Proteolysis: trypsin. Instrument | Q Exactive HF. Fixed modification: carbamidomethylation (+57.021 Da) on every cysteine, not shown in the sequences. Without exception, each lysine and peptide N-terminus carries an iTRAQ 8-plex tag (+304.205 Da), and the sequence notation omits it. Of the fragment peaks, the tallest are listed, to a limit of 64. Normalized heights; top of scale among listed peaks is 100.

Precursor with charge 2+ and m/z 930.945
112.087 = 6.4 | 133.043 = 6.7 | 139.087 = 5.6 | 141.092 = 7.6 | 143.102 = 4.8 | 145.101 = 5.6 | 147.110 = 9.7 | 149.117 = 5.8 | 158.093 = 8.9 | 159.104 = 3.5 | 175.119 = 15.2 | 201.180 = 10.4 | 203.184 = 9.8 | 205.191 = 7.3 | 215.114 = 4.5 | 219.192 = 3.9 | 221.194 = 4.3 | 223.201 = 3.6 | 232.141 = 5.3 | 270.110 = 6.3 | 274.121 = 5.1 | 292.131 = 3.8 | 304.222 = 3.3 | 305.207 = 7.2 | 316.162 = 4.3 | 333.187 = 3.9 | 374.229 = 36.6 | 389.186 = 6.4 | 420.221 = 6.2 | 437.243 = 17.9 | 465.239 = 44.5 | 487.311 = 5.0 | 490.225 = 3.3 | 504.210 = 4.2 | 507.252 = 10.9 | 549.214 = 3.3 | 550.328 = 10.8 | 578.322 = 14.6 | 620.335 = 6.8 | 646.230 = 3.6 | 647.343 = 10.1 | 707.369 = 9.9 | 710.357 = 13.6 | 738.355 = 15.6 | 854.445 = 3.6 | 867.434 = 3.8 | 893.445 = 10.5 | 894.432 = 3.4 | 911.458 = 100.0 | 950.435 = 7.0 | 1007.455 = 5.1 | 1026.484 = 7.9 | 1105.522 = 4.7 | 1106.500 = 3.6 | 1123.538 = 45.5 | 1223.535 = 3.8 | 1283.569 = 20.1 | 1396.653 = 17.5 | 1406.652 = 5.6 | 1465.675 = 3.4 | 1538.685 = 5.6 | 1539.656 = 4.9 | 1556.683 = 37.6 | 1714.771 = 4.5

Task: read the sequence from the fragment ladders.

Precursor record: m/z 930.945 | charge 2+ | neutral mass 1859.875 Da.

The y series is read from the C-terminus and starts from water plus a proton (19.018):
y1 175.119: +156.101 = R
y2 232.141: +57.022 = G
y3 333.187: +101.046 = T
y4 420.221: +87.034 = S
y5 507.252: +87.031 = S
y6 620.335: +113.083 = L/I
y7 707.369: +87.034 = S
y8 854.445: +147.076 = F
y9 911.458: +57.013 = G
y10 1026.484: +115.026 = D
y11 1123.538: +97.054 = P
y12 1283.569: +160.031 = C(+57.02)
y13 1396.653: +113.084 = L/I
From: last y ion; to: whole peptide (MH+); difference: 464.23 = C(+57.02) with the terminal +304.21

b series | from N-terminus | start H+ (1.007):
b1 465.239: +464.232 = C(+57.02) with the terminal +304.21
b2 578.322: +113.083 = L/I
b3 738.355: +160.033 = C(+57.02)
b5 950.435: +212.080 = perhaps D + P (order unknown)
b6 1007.455: +57.020 = G

Peptide matched to the spectrum: CLCPDGFSLSSTGR, computed mass 1859.881 Da. Note that the steps do not separate L from I.

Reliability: 0.99
Matched peaks: immonium R-NH3 = 112.087, immonium C(cam) = 133.043, y1-NH3 = 158.093, y1 = 175.119, y2-NH3 = 215.114, y2 = 232.141, PDG internal = 270.110, LC internal = 274.121, GFS internal = 292.131, y3-NH3 = 316.162, y3 = 333.187, y4 = 420.221, a1 = 437.243, b1 = 465.239, y5-NH3 = 490.225, PDGFS internal = 504.210, y5 = 507.252, a2 = 550.328, b2 = 578.322, y6 = 620.335, y7 = 707.369, a3 = 710.357, b3 = 738.355, y8 = 854.445, y9-H2O = 893.445, y9-NH3 = 894.432, y9 = 911.458, b5 = 950.435, b6 = 1007.455, y10 = 1026.484, y11-H2O = 1105.522, y11-NH3 = 1106.500, y11 = 1123.538, b8-H2O = 1223.535, y12 = 1283.569, y13 = 1396.653